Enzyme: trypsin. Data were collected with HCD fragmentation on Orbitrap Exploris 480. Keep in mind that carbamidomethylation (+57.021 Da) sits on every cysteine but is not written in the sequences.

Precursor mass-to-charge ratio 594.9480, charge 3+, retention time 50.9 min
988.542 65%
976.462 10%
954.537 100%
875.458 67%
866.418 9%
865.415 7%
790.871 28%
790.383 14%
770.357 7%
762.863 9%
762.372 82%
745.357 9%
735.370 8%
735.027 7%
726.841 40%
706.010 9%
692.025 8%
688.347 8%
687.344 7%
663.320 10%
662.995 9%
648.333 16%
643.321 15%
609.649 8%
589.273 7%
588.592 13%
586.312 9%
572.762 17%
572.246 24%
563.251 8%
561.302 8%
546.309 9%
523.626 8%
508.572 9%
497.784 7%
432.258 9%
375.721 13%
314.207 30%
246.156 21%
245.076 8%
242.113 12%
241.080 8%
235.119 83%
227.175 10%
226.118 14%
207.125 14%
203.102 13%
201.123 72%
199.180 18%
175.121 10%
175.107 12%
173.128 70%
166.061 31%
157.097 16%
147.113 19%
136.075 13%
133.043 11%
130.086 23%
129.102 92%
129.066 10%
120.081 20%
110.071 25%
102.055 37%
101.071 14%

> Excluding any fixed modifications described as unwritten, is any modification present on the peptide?
Nope.

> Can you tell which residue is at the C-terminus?
R = arginine.

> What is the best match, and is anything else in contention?
TTGAPQNHWFGPAGDAR - 99%

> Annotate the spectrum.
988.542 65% unknown
976.462 10% y9
954.537 100% unknown
875.458 67% unknown
866.418 9% unknown
865.415 7% unknown
790.871 28% y15^2+
790.383 14% y8
770.357 7% unknown
762.863 9% unknown
762.372 82% unknown
745.357 9% unknown
735.370 8% unknown
735.027 7% unknown
726.841 40% y13^2+
706.010 9% unknown
692.025 8% unknown
688.347 8% unknown
687.344 7% unknown
663.320 10% unknown
662.995 9% unknown
648.333 16% unknown
643.321 15% y7
609.649 8% unknown
589.273 7% p-NH3^3+
588.592 13% unknown
586.312 9% unknown
572.762 17% unknown
572.246 24% unknown
563.251 8% unknown
561.302 8% unknown
546.309 9% unknown
523.626 8% unknown
508.572 9% y14^3+
497.784 7% unknown
432.258 9% unknown
375.721 13% unknown
314.207 30% unknown
246.156 21% y2
245.076 8% unknown
242.113 12% b3-H2O
241.080 8% unknown
235.119 83% unknown
227.175 10% unknown
226.118 14% int GAP
207.125 14% unknown
203.102 13% b2
201.123 72% unknown
199.180 18% unknown
175.121 10% y1
175.107 12% a2
173.128 70% unknown
166.061 31% unknown
157.097 16% unknown
147.113 19% unknown
136.075 13% unknown
133.043 11% unknown
130.086 23% unknown
129.102 92% unknown
129.066 10% unknown
120.081 20% immonium F
110.071 25% immonium H
102.055 37% unknown
101.071 14% immonium Q